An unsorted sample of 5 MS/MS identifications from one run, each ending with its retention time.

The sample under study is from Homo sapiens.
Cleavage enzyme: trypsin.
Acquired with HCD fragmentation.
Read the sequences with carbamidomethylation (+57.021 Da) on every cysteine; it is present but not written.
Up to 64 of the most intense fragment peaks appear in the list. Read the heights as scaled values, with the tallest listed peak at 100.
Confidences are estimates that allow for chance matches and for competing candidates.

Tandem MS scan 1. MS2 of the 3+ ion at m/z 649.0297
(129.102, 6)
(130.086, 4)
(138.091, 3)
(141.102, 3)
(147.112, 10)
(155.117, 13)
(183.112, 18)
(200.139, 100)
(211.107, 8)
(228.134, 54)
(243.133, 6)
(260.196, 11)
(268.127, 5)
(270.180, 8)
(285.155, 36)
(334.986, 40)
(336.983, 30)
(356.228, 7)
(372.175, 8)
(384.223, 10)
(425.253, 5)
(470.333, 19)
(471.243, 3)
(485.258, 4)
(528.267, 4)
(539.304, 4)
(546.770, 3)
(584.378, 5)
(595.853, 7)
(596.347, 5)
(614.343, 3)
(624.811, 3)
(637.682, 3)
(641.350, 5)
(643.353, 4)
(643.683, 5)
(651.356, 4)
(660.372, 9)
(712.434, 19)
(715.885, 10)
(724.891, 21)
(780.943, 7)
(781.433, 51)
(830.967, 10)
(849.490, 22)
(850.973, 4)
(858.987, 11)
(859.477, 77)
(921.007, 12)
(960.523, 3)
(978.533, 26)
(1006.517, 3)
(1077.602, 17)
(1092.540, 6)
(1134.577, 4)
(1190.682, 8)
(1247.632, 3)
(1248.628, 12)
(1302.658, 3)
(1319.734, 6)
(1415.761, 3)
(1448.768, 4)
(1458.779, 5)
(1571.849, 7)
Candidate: NLGVIQ(deam)ELVEHGANPLLK
How sure: high, 99%
Peak annotations: 200.139 (a2), 859.477 (y16++), 228.134 (b2), 781.433 (y14++), 285.155 (b3), 978.533 (y9), 849.490 (y8), 724.891 (y13++), 712.434 (y7), 470.333 (y4), 1077.602 (y10), 260.196 (y2), 830.967 (y15++), 384.223 (b4), 715.885 (y13-H2O++), 147.112 (y1), 660.372 (y12++), 1190.682 (y11), 372.175 (IQ(deam)E internal), 270.180 (LGV internal), 211.107 (b2-NH3), 595.853 (y11++), 356.228 (a4), 129.102 (y1-H2O), 1319.734 (y12), 243.133 (IQ(deam) internal), 584.378 (y5), 425.253 (y8++), 643.683 (prec-NH3+++ M+1), 268.127 (b3-NH3), 1448.768 (y13), 130.086 (y1-NH3), 485.258 (IQ(deam)EL internal), 539.304 (y10++), 643.353 (prec-NH3+++), 651.356 (y12-H2O++), 471.243 (VIQ(deam)E internal), 960.523 (y9-H2O)
RT: 57.9 min

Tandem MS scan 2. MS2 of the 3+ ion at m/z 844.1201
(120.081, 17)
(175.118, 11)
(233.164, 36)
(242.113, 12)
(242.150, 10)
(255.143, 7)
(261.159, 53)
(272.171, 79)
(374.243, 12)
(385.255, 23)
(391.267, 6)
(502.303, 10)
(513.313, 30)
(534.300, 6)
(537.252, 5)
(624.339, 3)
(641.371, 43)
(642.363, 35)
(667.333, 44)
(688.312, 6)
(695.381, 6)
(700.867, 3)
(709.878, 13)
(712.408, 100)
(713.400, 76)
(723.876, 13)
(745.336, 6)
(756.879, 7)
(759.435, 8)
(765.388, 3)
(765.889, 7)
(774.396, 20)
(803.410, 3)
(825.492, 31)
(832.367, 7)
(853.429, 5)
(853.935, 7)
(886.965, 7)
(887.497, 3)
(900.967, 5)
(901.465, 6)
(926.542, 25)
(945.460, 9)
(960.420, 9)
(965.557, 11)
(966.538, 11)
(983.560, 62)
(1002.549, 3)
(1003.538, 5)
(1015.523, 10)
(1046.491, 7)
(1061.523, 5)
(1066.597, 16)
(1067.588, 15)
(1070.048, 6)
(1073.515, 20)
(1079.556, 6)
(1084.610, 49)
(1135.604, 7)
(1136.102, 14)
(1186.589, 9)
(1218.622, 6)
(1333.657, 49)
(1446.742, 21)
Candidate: FLLQSGLKDSEDITGTLAQQLPR
How sure: high, 99%
Peak annotations: 712.408 (y6), 272.171 (y2), 983.560 (y9), 261.159 (b2), 1084.610 (y10), 1333.657 (b12), 667.333 (b12++), 641.371 (y5), 233.164 (a2), 825.492 (y7), 513.313 (y4), 926.542 (y8), 385.255 (y3), 1446.742 (b13), 774.396 (b14++), 120.081 (imm F), 1066.597 (y10-H2O), 1067.588 (y10-NH3), 1136.102 (y21++ M+1), 723.876 (b13++), 374.243 (b3), 966.538 (y9-NH3), 965.557 (y9-H2O), 175.118 (y1), 502.303 (b4), 242.150 (LQ internal), 759.435 (b7), 765.889 (b14-NH3++), 853.935 (b16++ M+1), 255.143 (y2-NH3), 1135.604 (y21++), 695.381 (y6-NH3), 534.300 (y10-NH3++), 901.465 (b17-NH3++), 1070.048 (y20-H2O++), 853.429 (b16++), 900.967 (b17-H2O++), 765.388 (b14-H2O++), 624.339 (y5-NH3)
RT: 54.8 min

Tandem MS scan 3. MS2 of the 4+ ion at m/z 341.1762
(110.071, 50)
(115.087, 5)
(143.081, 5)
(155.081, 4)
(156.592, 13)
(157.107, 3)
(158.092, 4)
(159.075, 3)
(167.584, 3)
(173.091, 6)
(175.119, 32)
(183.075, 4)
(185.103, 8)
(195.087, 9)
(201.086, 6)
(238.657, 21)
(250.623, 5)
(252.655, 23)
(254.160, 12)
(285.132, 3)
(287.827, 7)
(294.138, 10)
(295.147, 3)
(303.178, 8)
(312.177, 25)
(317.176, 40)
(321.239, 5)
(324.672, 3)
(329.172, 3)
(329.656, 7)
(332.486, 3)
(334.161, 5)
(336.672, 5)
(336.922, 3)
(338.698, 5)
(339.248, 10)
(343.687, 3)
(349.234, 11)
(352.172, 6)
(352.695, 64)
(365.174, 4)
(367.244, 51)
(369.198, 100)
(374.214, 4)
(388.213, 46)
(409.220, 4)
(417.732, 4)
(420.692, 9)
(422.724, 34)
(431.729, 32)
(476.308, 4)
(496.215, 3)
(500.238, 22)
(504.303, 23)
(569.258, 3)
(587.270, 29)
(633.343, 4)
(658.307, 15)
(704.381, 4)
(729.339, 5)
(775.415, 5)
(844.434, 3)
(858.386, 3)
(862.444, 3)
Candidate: RPLHEAASMGHR
How sure: high, 99%
Peak annotations: 369.198 (y3), 352.695 (b6++), 367.244 (b3), 110.071 (imm H), 388.213 (b7++), 317.176 (b5++), 422.724 (b8-H2O++), 175.119 (y1), 431.729 (b8++), 587.270 (y5), 312.177 (y2), 504.303 (b4), 252.655 (b4++), 500.238 (y4), 658.307 (y6), 156.592 (y2++), 254.160 (b2), 349.234 (b3-H2O), 339.248 (a3), 294.138 (y5++), 195.087 (GH internal), 420.692 (y8-H2O++), 185.103 (y3++), 329.656 (y6++), 173.091 (EA-CO internal), 352.172 (y3-NH3), 201.086 (EA internal), 250.623 (y4++), 143.081 (AA internal), 336.672 (prec-H2O++++), 775.415 (b7), 729.339 (y7), 115.087 (AA-CO internal), 365.174 (y7++), 158.092 (y1-NH3), 183.075 (EA-H2O internal), 476.308 (a4), 704.381 (b6), 633.343 (b5), 157.107 (y1-H2O), 862.444 (b8), 159.075 (AS internal), 285.132 (y5-H2O++), 343.687 (b6-H2O++), 332.486 (y9+++), 295.147 (y2-NH3), 336.922 (prec-NH3++++), 569.258 (y5-H2O), 844.434 (b8-H2O), 858.386 (y8)
RT: 14.4 min

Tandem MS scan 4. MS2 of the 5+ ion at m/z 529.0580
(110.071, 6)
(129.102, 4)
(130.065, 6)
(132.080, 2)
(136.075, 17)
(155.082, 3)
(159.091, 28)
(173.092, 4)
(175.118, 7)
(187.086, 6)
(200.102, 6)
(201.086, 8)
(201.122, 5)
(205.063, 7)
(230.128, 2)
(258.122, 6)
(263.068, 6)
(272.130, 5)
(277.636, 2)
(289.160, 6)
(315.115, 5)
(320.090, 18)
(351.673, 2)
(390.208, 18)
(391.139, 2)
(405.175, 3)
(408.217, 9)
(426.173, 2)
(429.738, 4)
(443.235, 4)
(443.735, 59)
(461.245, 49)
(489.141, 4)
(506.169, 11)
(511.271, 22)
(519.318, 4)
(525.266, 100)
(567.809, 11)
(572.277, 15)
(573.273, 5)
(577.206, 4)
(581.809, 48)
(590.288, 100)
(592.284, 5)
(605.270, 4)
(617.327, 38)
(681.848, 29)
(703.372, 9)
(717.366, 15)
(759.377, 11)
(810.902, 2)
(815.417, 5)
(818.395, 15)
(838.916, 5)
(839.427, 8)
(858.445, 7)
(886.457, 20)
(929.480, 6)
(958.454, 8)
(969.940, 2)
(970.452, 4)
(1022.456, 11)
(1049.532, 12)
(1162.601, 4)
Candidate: HGHRDVLAYLAEAWGM(ox)DIEATNR
How sure: high, 99%
Peak annotations: 590.288 (y5), 525.266 (b9++), 443.735 (b8++), 461.245 (y4), 581.809 (b10++), 617.327 (b11++), 681.848 (b12++), 159.091 (imm W), 886.457 (b8), 390.208 (y3), 320.090 (GM(ox)D internal), 136.075 (imm Y), 572.277 (y5-H2O), 717.366 (b13++), 818.395 (y7), 1049.532 (b9), 506.169 (WGM(ox)D internal), 1022.456 (y9), 703.372 (y6), 408.217 (b7++), 958.454 (y9-CH4SO), 201.086 (AE internal), 205.063 (GM(ox) internal), 175.118 (y1), 110.071 (imm H), 289.160 (y2), 263.068 (M(ox)D internal), 258.122 (AW internal), 838.916 (b15++), 815.417 (b7), 970.452 (y17++), 443.235 (y4-H2O), 1162.601 (b10), 173.092 (AT internal), 155.082 (AT-H2O internal), 351.673 (b6++), 969.940 (b17++), 230.128 (AW-CO internal), 391.139 (WGM(ox) internal)
RT: 58.2 min

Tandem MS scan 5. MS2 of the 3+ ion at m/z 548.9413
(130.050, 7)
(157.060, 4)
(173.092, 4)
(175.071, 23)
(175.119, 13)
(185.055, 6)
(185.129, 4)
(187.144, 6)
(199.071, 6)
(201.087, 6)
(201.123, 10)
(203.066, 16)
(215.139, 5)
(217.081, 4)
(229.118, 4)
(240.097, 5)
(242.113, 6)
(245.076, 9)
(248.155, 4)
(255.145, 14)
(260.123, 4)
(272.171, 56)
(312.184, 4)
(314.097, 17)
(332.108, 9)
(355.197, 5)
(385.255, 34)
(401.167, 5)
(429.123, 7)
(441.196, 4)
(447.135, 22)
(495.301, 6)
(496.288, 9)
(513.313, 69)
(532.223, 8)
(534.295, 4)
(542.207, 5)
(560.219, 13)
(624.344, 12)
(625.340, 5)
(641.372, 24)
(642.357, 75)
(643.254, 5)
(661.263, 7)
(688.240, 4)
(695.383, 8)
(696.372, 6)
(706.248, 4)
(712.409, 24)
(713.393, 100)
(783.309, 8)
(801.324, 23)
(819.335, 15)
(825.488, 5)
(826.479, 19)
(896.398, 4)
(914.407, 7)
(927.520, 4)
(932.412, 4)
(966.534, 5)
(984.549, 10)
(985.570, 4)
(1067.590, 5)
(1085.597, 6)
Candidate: DSEDITGTLAQ(deam)QLPR
How sure: high, 99%
Peak annotations: 713.393 (y6), 642.357 (y5), 513.313 (y4), 272.171 (y2), 385.255 (y3), 801.324 (b8-H2O), 175.071 (a2), 447.135 (b4), 826.479 (y7), 314.097 (b3-H2O), 203.066 (b2), 819.335 (b8), 255.145 (y2-NH3), 560.219 (b5), 175.119 (y1), 201.123 (DI-CO internal), 984.549 (y9), 332.108 (b3), 245.076 (ED internal), 496.288 (y4-NH3), 532.223 (a5), 661.263 (b6), 914.407 (b9-H2O), 429.123 (b4-H2O), 185.055 (b2-H2O), 187.144 (IT-CO internal), 696.372 (y6-NH3), 1085.597 (y10), 242.113 (TGT-H2O internal), 201.087 (AQ(deam) internal), 199.071 (SE-H2O internal), 495.301 (y4-H2O), 215.139 (IT internal), 966.534 (y9-H2O), 542.207 (b5-H2O), 1067.590 (y10-H2O), 643.254 (b6-H2O), 927.520 (y8), 260.123 (TGT internal), 229.118 (DI internal), 173.092 (AQ(deam)-CO internal), 534.295 (y10-H2O++), 185.129 (LA internal), 217.081 (SE internal), 932.412 (b9)
RT: 42.5 min